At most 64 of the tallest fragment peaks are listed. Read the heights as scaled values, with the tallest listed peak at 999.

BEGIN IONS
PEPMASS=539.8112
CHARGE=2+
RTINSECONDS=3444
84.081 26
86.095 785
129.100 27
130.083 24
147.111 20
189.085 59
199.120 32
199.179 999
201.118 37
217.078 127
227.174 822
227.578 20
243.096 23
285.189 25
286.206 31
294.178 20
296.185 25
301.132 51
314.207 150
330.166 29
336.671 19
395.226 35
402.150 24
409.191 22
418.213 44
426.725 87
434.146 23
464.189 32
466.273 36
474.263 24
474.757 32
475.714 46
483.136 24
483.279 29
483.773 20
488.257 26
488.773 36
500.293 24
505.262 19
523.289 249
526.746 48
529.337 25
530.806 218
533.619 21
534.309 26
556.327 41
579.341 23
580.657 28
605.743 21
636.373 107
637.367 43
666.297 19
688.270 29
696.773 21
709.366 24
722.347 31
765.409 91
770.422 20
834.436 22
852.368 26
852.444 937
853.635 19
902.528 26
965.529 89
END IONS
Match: LLSELGATFK, probability 99%
Modifications: none; Elemental formula: C50H83N11O15; Calculated monoisotopic mass: 1077.6070 Da; Error: +0.8 ppm; Observed mass: 1077.608 Da; Order not shown by the fragments: none
Assignments: 199.179 is a2; 852.444 is y8; 227.174 is b2; 86.095 is imm L/I; 523.289 is y5; 530.806 is p-H2O++; 314.207 is b3; 636.373 is y6; 765.409 is y7; 965.529 is y9; 426.725 is y8++; 418.213 is y8-NH3++; 556.327 is b5; 466.273 is y4; 395.226 is y3; 474.757 is y9-NH3++; 330.166 is int(LSE); 129.100 is y1-H2O; 84.081 is imm K-NH3; 474.263 is y9-H2O++; 834.436 is y8-H2O; 294.178 is y2; 147.111 is y1

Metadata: Sample from Morus alba. Experimental condition: material: suspension culture cells; extract: total protein, phenol extraction, tryptic digest. The digestion used trypsin. Acquisition: CID on 6550 iFunnel Q-TOF LC/MS.